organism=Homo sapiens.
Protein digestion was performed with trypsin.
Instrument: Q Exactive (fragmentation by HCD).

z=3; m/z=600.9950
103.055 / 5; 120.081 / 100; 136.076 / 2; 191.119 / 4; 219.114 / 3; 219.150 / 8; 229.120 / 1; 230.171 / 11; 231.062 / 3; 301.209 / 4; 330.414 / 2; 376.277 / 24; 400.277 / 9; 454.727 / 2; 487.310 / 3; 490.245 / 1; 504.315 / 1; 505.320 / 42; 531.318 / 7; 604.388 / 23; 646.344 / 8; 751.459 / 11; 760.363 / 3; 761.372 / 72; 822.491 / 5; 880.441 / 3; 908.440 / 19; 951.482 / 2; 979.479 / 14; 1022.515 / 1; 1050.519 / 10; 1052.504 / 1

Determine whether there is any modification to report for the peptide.
Yes, specifically a TMT 6/10/11-plex tag on the N-terminus and a TMT 6/10/11-plex tag on K12.

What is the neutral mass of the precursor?
Take the m/z, subtract 1.00728, multiply what remains by 3, and you get 1799.963 Da.

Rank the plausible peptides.
(+229.16)-AVMDDFAAFVEK(+229.16) [99%]

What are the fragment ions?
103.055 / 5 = unassigned; 120.081 / 100 = imm(F); 136.076 / 2 = unassigned; 191.119 / 4 = internal-FA-CO; 219.114 / 3 = internal-FA; 219.150 / 8 = unassigned; 229.120 / 1 = internal-VE; 230.171 / 11 = tag ion; 231.062 / 3 = internal-DD; 301.209 / 4 = b1+; 330.414 / 2 = unassigned; 376.277 / 24 = y1+; 400.277 / 9 = b2+; 454.727 / 2 = unassigned; 487.310 / 3 = y2-H2O+; 490.245 / 1 = unassigned; 504.315 / 1 = unassigned; 505.320 / 42 = y2+; 531.318 / 7 = b3+; 604.388 / 23 = y3+; 646.344 / 8 = b4+; 751.459 / 11 = y4+; 760.363 / 3 = unassigned; 761.372 / 72 = b5+; 822.491 / 5 = y5+; 880.441 / 3 = a6+; 908.440 / 19 = b6+; 951.482 / 2 = a7+; 979.479 / 14 = b7+; 1022.515 / 1 = a8+; 1050.519 / 10 = b8+; 1052.504 / 1 = unassigned

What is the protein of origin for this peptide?
Albumin (ALB, P02768), residues 570 to 581.

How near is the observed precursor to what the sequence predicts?
m/z (calc) = 600.9917; error = +5.4 ppm.